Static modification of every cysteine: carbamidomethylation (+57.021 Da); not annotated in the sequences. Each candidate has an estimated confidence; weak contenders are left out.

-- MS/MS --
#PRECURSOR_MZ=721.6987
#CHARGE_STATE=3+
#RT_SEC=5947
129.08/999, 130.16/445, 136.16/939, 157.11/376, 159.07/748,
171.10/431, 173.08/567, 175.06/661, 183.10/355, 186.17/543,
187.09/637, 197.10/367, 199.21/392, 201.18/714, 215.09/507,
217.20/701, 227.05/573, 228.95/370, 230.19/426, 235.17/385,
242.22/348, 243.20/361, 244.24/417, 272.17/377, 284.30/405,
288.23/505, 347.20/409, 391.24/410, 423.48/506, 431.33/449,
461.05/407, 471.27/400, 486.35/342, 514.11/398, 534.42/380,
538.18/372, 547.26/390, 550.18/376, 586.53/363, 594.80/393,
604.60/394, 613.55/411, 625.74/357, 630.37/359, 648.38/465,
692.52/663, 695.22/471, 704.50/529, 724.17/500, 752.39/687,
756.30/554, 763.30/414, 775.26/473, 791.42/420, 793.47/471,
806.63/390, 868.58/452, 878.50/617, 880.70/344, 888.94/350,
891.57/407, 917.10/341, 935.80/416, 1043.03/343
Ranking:
  ELLEEQPFADISVSTISER | 90%
Modifications: none
Molecular formula: C94H151N23O35
Matched intensity: 12%
Observed mass: 2162.074 Da
Annotation: 692.52 -> y6; 175.06 -> y1; 878.50 -> y8; 215.09 -> a2; 791.42 -> y7; 391.24 -> y3; 243.20 -> b2

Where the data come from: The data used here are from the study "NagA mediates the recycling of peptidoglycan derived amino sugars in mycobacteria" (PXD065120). Organism: Mycolicibacterium smegmatis. Experimental condition: material: whole cells; medium: Middlebrook 7H9; time: mid-exponential phase (OD600 0.8); genotype: wild type. The proteins were cleaved with trypsin. MS instrument: Orbitrap Fusion. Fragment tolerance: 0.5 m/z.